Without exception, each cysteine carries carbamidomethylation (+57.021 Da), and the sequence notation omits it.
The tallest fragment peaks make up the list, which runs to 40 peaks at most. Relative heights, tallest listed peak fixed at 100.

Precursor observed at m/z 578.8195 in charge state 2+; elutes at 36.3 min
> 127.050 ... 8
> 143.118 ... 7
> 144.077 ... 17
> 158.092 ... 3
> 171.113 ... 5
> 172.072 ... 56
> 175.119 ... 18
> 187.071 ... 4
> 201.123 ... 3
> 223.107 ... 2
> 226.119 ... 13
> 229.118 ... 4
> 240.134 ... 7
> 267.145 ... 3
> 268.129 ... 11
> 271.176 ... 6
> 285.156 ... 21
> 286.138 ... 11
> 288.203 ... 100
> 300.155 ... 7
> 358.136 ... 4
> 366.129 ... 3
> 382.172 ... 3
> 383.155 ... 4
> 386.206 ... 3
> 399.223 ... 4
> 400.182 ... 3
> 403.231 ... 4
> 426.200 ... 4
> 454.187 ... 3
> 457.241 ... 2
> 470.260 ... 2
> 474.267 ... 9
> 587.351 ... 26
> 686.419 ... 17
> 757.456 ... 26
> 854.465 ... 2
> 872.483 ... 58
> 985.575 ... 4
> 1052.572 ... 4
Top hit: NGIDAVLADLR
Match confidence: uncertain
Close rivals: NGIDAVLADIR - uncertain
Leucine and isoleucine cannot be told apart here.
Measured neutral mass: 1155.624 Da
Peak annotations, assuming the first:
143.118,int GI-CO
144.077,a2
158.092,y1-NH3
171.113,int GI
172.072,b2
175.119,y1
187.071,int DA
201.123,int ID-CO
229.118,int ID
267.145,b3-H2O
268.129,b3-NH3
271.176,y2-NH3
285.156,b3
286.138,int GID
288.203,y2
300.155,int IDA
382.172,b4-H2O
383.155,b4-NH3
386.206,y3-NH3
399.223,int IDAV
400.182,b4
403.231,y3
457.241,y4-NH3
474.267,y4
587.351,y5
686.419,y6
757.456,y7
854.465,y8-H2O
872.483,y8
985.575,y9

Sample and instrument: The sample is from Methylomonas sp. Sample details: strain: DH-1; material: cells; medium: nitrate mineral salts medium with 20% methane. Digestion was done with trypsin. Fragmentation was carried out by HCD, with Q Exactive Plus as the instrument.